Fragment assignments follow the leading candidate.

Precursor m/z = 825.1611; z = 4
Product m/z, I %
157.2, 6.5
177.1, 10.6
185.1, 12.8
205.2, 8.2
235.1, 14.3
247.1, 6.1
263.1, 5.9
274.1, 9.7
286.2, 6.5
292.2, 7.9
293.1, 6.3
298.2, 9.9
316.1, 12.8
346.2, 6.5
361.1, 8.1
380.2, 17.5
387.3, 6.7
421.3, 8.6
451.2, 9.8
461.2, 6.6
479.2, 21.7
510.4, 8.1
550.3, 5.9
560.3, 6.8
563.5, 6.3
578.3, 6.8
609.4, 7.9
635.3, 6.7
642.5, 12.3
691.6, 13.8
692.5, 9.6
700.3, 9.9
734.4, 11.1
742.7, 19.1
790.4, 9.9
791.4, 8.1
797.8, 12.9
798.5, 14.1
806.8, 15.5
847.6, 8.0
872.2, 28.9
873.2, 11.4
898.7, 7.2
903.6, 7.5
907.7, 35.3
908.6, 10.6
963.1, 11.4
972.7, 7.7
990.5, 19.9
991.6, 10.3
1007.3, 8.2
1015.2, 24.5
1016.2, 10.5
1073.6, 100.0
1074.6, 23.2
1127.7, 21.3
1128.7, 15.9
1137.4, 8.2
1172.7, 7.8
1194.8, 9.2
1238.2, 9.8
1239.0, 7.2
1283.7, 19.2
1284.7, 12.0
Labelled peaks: 177.1 = a2, 185.1 = y1, 205.2 = b2, 274.1 = b3-H2O, 292.2 = b3, 346.2 = y5(2+), 421.3 = b4-H2O, 563.5 = y4, 609.4 = b6, 635.3 = b12(2+), 742.7 = y13(2+), 790.4 = y6, 806.8 = y14(2+), 872.2 = y15(2+), 903.6 = y7, 907.7 = y16(2+), 972.7 = y8-H2O, 990.5 = y8, 991.6 = y8 M+1, 1015.2 = y18(2+), 1127.7 = y9, 1128.7 = y9 M+1, 1137.4 = y20(2+), 1194.8 = y21(2+), 1238.2 = y22(2+), 1283.7 = y11, 1284.7 = y11 M+1
Best hit: GFSFVAITSDDESQAMQTVGVHSIVQQLHR(+10.01)
Certainty: 99%
Modified residues: a heavy SILAC label on R30 | Molecular formula: C136[13C]6H223N37[15N]4O47S | Error: +0.9 ppm | Intensity explained: 44% | Species: Homo sapiens | Measured neutral mass: 3296.615 Da | Order taken from the database: G1-F2, F4-A6, I7-T8, D11-E12, S13-Q14, T18-V19, G20-V21, Q27-H29

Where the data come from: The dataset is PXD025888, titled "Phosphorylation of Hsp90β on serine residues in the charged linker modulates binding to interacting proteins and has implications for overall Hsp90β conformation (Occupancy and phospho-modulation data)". Species sampled: Homo sapiens. Spectra from Orbitrap Fusion. The fragment scans are low resolution (about ±0.5 m/z).